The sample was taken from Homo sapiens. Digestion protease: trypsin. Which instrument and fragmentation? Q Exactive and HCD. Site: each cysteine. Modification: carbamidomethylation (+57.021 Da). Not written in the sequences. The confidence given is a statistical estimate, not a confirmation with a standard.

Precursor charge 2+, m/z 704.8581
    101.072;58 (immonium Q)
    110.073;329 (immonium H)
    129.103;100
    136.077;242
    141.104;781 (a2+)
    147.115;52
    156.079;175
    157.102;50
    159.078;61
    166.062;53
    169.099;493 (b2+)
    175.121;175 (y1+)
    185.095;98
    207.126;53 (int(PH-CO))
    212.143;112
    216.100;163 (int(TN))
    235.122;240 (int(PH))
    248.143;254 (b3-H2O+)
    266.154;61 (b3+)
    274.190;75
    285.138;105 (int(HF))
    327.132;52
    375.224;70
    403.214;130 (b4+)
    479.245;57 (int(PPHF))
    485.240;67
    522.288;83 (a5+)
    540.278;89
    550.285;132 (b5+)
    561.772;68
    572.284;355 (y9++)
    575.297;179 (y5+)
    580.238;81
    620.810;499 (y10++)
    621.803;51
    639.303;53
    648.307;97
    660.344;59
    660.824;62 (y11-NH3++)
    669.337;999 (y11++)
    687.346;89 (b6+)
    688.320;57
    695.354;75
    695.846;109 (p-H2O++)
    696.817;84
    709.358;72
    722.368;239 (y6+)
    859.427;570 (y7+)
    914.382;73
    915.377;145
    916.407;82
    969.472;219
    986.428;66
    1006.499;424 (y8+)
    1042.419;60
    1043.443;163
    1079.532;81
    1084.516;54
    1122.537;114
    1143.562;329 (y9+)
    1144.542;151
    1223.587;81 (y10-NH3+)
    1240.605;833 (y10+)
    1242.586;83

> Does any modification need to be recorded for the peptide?
No.

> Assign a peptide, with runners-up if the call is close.
APPHFHFGQTNR (near certain)

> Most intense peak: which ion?
The peak at m/z 669.337 is y11++: the last 11 residues (PPHFHFGQTNR), charge 2+.

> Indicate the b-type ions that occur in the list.
b2, b3, b4, b5 and b6.

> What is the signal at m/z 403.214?
m/z 403.214 is identified as b4+, representing the first 4 residues (APPH), charge 1+.

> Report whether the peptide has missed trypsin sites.
No.